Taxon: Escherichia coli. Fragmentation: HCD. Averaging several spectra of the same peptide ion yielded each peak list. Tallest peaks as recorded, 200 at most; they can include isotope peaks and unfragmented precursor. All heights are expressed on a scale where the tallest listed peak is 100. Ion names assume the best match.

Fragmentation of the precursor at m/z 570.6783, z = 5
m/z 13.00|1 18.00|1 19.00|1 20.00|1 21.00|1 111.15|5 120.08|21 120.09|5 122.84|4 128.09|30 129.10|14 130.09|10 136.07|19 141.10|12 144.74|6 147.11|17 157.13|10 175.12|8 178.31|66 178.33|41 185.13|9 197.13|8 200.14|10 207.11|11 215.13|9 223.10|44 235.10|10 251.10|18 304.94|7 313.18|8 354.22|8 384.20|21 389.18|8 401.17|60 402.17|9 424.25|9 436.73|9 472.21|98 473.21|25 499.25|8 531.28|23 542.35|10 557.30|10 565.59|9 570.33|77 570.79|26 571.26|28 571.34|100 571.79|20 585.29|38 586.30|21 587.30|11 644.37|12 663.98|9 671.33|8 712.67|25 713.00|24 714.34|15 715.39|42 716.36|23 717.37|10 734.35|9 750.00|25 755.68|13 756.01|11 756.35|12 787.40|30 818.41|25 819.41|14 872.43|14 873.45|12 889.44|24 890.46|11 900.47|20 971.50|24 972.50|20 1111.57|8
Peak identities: 120.08 [imm. F] | 129.10 [y1-H2O] | 130.09 [y1-NH3] | 147.11 [y1] | 401.17 [b4] | 402.17 [b4 13C] | 472.21 [b5] | 473.21 [b5 13C] | 557.30 [a6] | 585.29 [b6] | 586.30 [b6 13C] | 587.30 [b6 13C2] | 755.68 [y22+++] | 756.01 [y22+++ 13C] | 756.35 [y22+++ 13C2] | 900.47 [y8] | 971.50 [y9] | 972.50 [y9 13C]
Peptide call: NQTGALIM(+15.99)IFDSADGAADAAPAQAEEKK (0.60)